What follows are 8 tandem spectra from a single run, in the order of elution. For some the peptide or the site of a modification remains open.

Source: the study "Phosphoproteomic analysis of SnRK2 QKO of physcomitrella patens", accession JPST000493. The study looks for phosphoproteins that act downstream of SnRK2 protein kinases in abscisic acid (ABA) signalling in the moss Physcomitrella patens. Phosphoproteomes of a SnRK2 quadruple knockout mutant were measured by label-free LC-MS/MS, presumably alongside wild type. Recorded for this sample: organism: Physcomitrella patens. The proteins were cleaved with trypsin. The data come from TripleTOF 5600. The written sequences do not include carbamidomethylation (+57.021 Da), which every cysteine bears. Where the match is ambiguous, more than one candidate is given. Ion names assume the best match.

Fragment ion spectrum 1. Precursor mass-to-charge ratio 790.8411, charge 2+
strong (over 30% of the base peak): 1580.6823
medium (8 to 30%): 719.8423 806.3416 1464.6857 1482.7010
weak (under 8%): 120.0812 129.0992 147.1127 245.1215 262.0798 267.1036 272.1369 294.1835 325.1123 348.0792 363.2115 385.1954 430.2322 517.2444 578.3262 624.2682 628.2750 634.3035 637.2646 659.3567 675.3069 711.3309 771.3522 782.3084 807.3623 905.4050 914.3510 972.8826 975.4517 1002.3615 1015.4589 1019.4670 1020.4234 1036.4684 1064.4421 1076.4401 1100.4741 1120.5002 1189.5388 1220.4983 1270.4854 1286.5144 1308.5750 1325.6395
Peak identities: precursor at 1580.6823, b8 at 806.3416, b10 at 1019.4670, b9 at 905.4050, y2 at 294.1835, imm(F) at 120.0812, b11 at 1120.5002, b12-98 at 1189.5388, y1 at 147.1127, y11-18 at 1220.4983, b6 at 634.3035, b12-17 at 1270.4854
Rank 1: RGEGFSGDVNTS(+79.97)FK (confidence 95%)
Calculated mass: 1579.6668 Da; Explained intensity: 56%; Observed mass: 1579.668 Da

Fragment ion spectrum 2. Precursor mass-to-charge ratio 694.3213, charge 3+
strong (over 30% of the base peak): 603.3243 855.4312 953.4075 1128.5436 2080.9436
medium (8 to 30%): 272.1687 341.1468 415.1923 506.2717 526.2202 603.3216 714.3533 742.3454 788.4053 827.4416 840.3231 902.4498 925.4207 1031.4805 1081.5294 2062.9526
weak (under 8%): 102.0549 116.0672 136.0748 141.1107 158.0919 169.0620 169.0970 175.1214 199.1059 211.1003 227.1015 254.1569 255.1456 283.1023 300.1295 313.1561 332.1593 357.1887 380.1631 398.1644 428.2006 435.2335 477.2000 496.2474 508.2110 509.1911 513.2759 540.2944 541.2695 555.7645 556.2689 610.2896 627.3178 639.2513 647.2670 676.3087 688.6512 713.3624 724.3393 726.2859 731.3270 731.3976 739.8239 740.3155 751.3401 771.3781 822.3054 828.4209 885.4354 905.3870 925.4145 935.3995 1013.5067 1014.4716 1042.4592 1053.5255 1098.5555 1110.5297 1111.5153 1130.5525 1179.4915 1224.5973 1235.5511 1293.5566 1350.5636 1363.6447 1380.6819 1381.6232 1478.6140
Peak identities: y5 at 603.3243, b8 at 953.4075, y10 at 1128.5436, precursor at 2080.9436, b8-98 at 855.4312, b7-98 at 742.3454, b7 at 840.3231, y2 at 272.1687, y8 at 902.4498, y9 at 1031.4805, y7 at 788.4053, PEN internal at 341.1468, b10-98 at 1081.5294, y6-17 at 714.3533, y4 at 506.2717, y10-17 at 1111.5153, y2-17 at 255.1456, PENG internal at 398.1644, PE internal at 227.1015, y10-17^2+ at 556.2689, y3 at 435.2335, b13 at 1478.6140, y9-17 at 1014.4716, y6 at 731.3976, PAY internal at 332.1593, b13^2+ at 739.8239, b12 at 1350.5636, b5-98 at 541.2695, b5 at 639.2513, b7-18 at 822.3054, b6 at 726.2859, NGQ internal at 300.1295, b8^2+ at 477.2000, y7-17 at 771.3781, y8-17 at 885.4354, y1 at 175.1214, b10 at 1179.4915, b8-18 at 935.3995, imm(Y) at 136.0748, b16^2+ at 905.3870, precursor-17^3+ at 688.6512, b11^2+ at 647.2670, a8 at 925.4145, y10-18^2+ at 555.7645, PE-28 internal at 199.1059, y1-17 at 158.0919, PA internal at 169.0970, b11 at 1293.5566, y10-18 at 1110.5297, imm(E) at 102.0549, y11-17 at 1224.5973
Rank 1: S(+79.97)DSRLSNLPENGQPAYPR (confidence 60%); else SDS(+79.97)RLSNLPENGQPAYPR (confidence 40%)
The site of the modification is ambiguous.
Observed mass: 2079.942 Da

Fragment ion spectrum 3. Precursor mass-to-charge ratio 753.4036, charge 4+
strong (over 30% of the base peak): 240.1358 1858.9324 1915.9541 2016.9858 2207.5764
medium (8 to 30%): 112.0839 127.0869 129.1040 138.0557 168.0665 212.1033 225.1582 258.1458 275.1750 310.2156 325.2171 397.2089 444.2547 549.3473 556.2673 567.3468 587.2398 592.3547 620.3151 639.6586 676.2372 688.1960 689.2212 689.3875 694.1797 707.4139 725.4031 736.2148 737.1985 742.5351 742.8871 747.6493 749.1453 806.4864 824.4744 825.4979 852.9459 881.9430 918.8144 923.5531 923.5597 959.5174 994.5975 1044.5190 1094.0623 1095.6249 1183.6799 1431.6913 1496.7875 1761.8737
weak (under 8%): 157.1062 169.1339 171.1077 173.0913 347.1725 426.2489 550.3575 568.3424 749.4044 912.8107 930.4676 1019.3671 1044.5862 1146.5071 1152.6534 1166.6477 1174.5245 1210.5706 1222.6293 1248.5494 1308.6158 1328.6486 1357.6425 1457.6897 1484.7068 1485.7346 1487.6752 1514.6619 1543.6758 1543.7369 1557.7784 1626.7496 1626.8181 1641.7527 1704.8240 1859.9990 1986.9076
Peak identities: y17 at 1858.9324, y18 at 1915.9541, y19 at 2016.9858, b2-18 at 240.1358, y16 at 1761.8737, b8 at 824.4744, y20^2+ at 1044.5190, b5 at 567.3468, b5-18 at 549.3473, y17^3+ at 620.3151, b8-18 at 806.4864, y10 at 1183.6799, b9 at 923.5531, y21^2+ at 1094.0623, y13^2+ at 742.8871, b2 at 258.1458, y15^2+ at 852.9459, b7-18 at 707.4139, y10^2+ at 592.3547, precursor-17^4+ at 749.1453, b11 at 1095.6249, GPG internal at 212.1033, b10 at 994.5975, y2 at 275.1750, y24^2+ at 1222.6293, AT internal at 173.0913, y15 at 1704.8240, b12 at 1152.6534, y10-17 at 1166.6477, b27^3+ at 912.8107
Rank 1: EKPVIGTVVATGPGGYGEDGERKPLEVQK (confidence 90%)
Calculated mass: 3009.5771 Da; Explained intensity: 53%; Observed mass: 3009.585 Da

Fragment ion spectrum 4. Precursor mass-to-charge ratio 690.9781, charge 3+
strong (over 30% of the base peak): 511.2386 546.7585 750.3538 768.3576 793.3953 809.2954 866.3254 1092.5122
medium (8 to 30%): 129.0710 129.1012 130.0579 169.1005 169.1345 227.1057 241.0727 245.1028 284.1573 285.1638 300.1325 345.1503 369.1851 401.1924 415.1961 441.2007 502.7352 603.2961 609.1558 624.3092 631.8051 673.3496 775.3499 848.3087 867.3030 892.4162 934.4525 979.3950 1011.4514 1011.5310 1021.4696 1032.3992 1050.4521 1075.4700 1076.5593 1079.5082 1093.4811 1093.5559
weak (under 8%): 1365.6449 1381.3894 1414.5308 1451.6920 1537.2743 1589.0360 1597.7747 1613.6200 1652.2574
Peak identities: y8 at 866.3254, y8-98 at 768.3576, b10 at 1092.5122, b10^2+ at 546.7585, y7 at 809.2954, b9^2+ at 511.2386, y8-18 at 848.3087, b12^2+ at 631.8051, b7-18 at 775.3499, b8 at 892.4162, y9 at 979.3950, b11^2+ at 603.2961, y10 at 1050.4521, y6-98 at 624.3092, y1-18 at 129.1012, PVS internal at 284.1573, b9-17^2+ at 502.7352, b9 at 1021.4696, b6-17^2+ at 345.1503, b10-17 at 1075.4700
Rank 1: QHPM(+15.99)PVSVEAIGSSSSS(+79.97)FK (confidence 30%); else QHPM(+15.99)PVSVEAIGSSS(+79.97)SSFK (confidence 25%); else QHPM(+15.99)PVSVEAIGSSSS(+79.97)SFK (confidence 25%); else QHPM(+15.99)PVSVEAIGSS(+79.97)SSSFK (confidence 10%)
The site of the modification is ambiguous.
Observed mass: 2069.912 Da

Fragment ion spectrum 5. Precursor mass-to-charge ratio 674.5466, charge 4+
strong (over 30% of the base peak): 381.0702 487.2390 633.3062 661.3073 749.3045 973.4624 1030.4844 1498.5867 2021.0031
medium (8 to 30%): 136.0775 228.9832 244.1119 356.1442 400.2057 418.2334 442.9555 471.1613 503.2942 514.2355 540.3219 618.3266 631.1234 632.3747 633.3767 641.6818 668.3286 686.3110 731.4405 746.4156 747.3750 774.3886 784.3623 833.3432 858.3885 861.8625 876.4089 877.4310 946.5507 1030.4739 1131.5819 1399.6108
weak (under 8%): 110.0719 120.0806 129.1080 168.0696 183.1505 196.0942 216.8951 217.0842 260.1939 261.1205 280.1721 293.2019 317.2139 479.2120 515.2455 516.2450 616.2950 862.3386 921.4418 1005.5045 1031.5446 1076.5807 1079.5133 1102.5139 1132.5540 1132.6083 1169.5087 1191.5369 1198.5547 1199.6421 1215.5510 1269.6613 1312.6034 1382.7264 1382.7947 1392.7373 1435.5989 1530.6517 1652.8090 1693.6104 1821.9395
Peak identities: y9 at 1030.4844, b7 at 661.3073, b14^2+ at 749.3045, a7 at 633.3062, y8^2+ at 487.2390, y8 at 973.4624, b8 at 774.3886, b14-98 at 1399.6108, b17^2+ at 861.8625, b6 at 514.2355, y4 at 503.2942, y6 at 747.3750, y5 at 618.3266, b16-98^2+ at 784.3623, b16^2+ at 833.3432, y7-18 at 858.3885, PEE internal at 356.1442, y7 at 876.4089, y11 at 1198.5547, imm(H) at 110.0719, y3 at 317.2139, b9 at 921.4418, imm(F) at 120.0806, y2 at 260.1939, y12 at 1312.6034, b23-98^2+ at 1169.5087, b15-64 at 1530.6517
Rank 1: RGADGGFIM(+15.99)S(+79.97)ASHNPAGPEEDWGIK (confidence 70%); else RGADGGFIM(+15.99)SAS(+79.97)HNPAGPEEDWGIK (confidence 25%)
The site of the modification is ambiguous.
Observed mass: 2694.157 Da

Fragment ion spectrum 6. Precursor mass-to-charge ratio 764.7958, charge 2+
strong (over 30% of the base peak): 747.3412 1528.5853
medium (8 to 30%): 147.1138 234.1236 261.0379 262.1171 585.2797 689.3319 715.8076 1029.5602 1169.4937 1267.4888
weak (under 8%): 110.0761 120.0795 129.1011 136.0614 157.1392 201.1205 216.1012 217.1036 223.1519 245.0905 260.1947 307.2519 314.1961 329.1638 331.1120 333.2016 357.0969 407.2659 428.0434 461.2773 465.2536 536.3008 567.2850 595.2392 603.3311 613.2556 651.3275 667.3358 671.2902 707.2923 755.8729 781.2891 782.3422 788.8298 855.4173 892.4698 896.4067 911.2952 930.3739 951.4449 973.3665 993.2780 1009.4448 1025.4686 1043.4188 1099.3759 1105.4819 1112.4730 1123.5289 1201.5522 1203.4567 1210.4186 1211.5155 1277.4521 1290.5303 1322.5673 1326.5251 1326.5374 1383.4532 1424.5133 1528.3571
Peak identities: precursor at 1528.5853, precursor-98^2+ at 715.8076, a2 at 234.1236, y10-98 at 1169.4937, b2 at 262.1171, y1 at 147.1138, y10 at 1267.4888, y4 at 536.3008, imm(F) at 120.0795, y7 at 896.4067, y5 at 651.3275, y1-18 at 129.1011, y2 at 260.1947, y3 at 407.2659, y9-98 at 1112.4730, b2-17 at 245.0905, b8 at 993.2780
Rank 1: NFGS(+79.97)M(+15.99)NMDEFLK (confidence 95%)
Calculated mass: 1527.5775 Da; Explained intensity: 49%; Observed mass: 1527.577 Da

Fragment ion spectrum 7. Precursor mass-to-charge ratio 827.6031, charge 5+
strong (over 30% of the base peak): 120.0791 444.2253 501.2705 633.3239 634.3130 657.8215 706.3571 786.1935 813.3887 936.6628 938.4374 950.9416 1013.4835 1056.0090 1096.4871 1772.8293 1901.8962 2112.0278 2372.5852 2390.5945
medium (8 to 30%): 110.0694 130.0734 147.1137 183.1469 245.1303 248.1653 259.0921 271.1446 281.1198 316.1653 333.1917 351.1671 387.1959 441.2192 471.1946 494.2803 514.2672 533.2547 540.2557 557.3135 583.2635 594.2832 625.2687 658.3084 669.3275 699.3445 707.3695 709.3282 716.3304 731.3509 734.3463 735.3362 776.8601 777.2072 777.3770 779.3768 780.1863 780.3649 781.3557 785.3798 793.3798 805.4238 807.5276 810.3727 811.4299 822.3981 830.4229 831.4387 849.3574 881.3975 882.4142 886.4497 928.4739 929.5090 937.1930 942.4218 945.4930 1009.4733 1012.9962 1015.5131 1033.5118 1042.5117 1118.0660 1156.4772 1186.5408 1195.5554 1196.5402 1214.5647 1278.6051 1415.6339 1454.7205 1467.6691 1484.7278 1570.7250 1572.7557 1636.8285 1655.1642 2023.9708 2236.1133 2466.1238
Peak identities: b17^2+ at 950.9416, b6 at 706.3571, b19^2+ at 1056.0090, y11 at 1096.4871, PFAQ internal at 444.2253, b28^3+ at 1013.4835, imm(F) at 120.0791, y6 at 633.3239, b11^2+ at 657.8215, b15-17^2+ at 813.3887, b4 at 494.2803, b7 at 805.4238, y20 at 2023.9708, y10 at 1009.4733, b14-18^2+ at 777.3770, y8 at 881.3975, b13 at 1484.7278, PFA internal at 316.1653, y12 at 1195.5554, y15^2+ at 734.3463, b17-17^2+ at 942.4218, b10 at 1186.5408, b29^3+ at 1042.5117, imm(H) at 110.0694, y2 at 248.1653, y7 at 780.3649, y15 at 1467.6691, y1 at 147.1137
Rank 1: RHSLPDVHEDQVASAEEPLPFAQISNAVSGATM(+15.99)GDNVTK (confidence 90%)
Calculated mass: 4132.9760 Da; Explained intensity: 34%; Observed mass: 4132.979 Da

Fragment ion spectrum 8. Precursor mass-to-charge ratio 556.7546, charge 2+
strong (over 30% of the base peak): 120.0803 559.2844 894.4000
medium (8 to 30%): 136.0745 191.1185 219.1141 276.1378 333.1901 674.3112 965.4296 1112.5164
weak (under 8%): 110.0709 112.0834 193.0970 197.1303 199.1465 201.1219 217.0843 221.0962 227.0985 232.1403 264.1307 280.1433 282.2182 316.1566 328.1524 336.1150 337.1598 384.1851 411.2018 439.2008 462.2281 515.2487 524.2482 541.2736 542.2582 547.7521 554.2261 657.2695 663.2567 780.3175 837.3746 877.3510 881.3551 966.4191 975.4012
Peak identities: y5 at 559.2844, y8 at 894.4000, imm(F) at 120.0803, b2 at 219.1141, a2 at 191.1185, y9 at 965.4296, y3 at 333.1901, y6 at 674.3112, b3 at 276.1378, imm(Y) at 136.0745, a4 at 411.2018, y7 at 837.3746, b5 at 554.2261, y5-17 at 542.2582, y3-17 at 316.1566, y5-18 at 541.2736, y4 at 462.2281, PET internal at 328.1524, y5^2+ at 280.1433, b4 at 439.2008, y2 at 232.1403, precursor-18^2+ at 547.7521, b7 at 780.3175, b8 at 881.3551
Rank 1: FAGYDPETGR (confidence 99%)
Calculated mass: 1111.4934 Da; Explained intensity: 85%; Observed mass: 1111.495 Da